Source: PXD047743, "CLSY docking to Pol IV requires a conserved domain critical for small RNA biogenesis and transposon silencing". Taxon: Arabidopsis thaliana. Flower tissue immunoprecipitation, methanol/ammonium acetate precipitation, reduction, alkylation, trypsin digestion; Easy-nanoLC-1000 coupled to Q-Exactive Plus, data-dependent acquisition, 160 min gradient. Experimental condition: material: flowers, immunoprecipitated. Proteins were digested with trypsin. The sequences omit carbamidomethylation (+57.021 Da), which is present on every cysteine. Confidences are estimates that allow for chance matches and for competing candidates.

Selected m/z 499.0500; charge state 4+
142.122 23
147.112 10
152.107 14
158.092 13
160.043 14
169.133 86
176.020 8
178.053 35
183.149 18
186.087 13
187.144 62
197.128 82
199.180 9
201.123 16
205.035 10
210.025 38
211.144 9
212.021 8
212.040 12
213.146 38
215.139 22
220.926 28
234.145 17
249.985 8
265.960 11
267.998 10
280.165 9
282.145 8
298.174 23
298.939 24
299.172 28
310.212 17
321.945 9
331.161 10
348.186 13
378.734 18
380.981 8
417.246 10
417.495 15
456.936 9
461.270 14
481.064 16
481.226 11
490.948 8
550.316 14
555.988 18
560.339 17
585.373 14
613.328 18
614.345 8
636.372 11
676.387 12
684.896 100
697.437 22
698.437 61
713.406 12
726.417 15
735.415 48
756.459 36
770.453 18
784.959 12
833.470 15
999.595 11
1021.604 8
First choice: LTLPVTPGSKDKPVVLNSK (very high, 99%)
Modified residues: none; Calculated mass: 1992.1619 Da; Precursor mass error: +4.5 ppm; Intensity explained: 51%; Bonds covered: 13 of 18; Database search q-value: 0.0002; Measured neutral mass: 1992.171 Da
Identified fragments:
142.122 23 ?
147.112 10 y1
152.107 14 ?
158.092 13 ?
160.043 14 ?
169.133 86 ?
176.020 8 ?
178.053 35 ?
183.149 18 LP-CO internal
186.087 13 ?
187.144 62 a2
197.128 82 b2-H2O
199.180 9 ?
201.123 16 VT internal
205.035 10 ?
210.025 38 ?
211.144 9 LP internal
212.021 8 ?
212.040 12 ?
213.146 38 ?
215.139 22 b2
220.926 28 ?
234.145 17 y2
249.985 8 ?
265.960 11 ?
267.998 10 ?
280.165 9 PVT-H2O internal
282.145 8 ?
298.174 23 PVT internal
298.939 24 ?
299.172 28 ?
310.212 17 b3-H2O
321.945 9 ?
331.161 10 y3-NH3
348.186 13 y3
378.734 18 y7 2+
380.981 8 ?
417.246 10 y16 4+
417.495 15 y16 4+ 13C
456.936 9 y13 3+
461.270 14 y4
481.064 16 ?
481.226 11 ?
490.948 8 ?
550.316 14 ?
555.988 18 y16 3+
560.339 17 y5
585.373 14 ?
613.328 18 PGSKDK internal
614.345 8 ?
636.372 11 y12 2+
676.387 12 y13-NH3 2+
684.896 100 y13 2+
697.437 22 ?
698.437 61 ?
713.406 12 ?
726.417 15 y14-H2O 2+
735.415 48 y14 2+
756.459 36 y7
770.453 18 ?
784.959 12 y15 2+
833.470 15 y16 2+
999.595 11 y9
1021.604 8 ?